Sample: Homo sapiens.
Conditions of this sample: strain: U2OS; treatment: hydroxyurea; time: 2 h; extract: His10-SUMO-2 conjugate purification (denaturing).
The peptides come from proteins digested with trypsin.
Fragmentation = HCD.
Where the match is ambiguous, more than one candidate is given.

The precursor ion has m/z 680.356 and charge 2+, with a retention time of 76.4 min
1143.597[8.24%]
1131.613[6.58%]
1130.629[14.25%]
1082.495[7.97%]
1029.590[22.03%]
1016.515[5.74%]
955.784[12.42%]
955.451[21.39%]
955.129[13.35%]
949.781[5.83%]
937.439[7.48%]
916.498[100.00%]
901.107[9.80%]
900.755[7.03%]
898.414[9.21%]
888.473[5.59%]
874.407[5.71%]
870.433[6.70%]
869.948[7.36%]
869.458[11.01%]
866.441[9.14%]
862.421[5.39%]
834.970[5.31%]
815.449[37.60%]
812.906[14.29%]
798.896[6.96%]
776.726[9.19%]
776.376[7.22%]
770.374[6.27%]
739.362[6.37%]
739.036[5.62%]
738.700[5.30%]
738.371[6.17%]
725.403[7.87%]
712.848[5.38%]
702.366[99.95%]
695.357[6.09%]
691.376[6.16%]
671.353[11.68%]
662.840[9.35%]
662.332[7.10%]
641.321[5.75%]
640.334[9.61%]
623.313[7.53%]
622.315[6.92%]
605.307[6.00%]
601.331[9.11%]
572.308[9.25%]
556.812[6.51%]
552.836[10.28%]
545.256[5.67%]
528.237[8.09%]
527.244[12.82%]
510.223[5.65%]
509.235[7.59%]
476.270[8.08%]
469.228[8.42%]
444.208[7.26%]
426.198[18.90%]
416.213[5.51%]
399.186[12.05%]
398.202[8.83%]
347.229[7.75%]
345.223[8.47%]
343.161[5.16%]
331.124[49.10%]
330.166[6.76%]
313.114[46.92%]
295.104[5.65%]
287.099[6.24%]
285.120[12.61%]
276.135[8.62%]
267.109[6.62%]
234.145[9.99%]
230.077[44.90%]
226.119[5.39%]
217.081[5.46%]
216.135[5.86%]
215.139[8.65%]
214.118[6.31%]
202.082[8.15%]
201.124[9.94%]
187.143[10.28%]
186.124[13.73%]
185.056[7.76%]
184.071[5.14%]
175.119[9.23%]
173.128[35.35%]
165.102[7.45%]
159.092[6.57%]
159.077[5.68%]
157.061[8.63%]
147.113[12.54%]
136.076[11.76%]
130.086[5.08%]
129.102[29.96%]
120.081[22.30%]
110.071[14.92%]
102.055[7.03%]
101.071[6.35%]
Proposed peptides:
- N[Deamidated]NTLTLPEELSK - toss-up
- NN[Deamidated]TLTLPEELSK - long shot
Neutral mass: 1358.697 Da
Fragment assignments for the first candidate: imm. E (102.055); y1-H2O+ (129.102); y1-NH3+ (130.086); y1+ (147.113); int(LS-CO) (173.128); int(TL-CO) (187.143); int(LS) (201.124); a2+ (202.082); int(TL) (215.139); y2-H2O+ (216.135); b2+ (230.077); y2+ (234.145); b3-H2O+ (313.114); int(ELS) (330.166); b3+ (331.124); y3+ (347.229); a4+ (416.213); b4-H2O+ (426.198); b4+ (444.208); int(LPEE) (469.228); y4+ (476.270); b5-H2O+ (527.244); b5+ (545.256); y10-H2O++ (556.812); b6-H2O+ (640.334); precursor-H2O++ (671.353); y6+ (702.366); b7-NH3+ (738.371); y7+ (815.449); y8+ (916.498); y9+ (1029.590); y10+ (1130.629)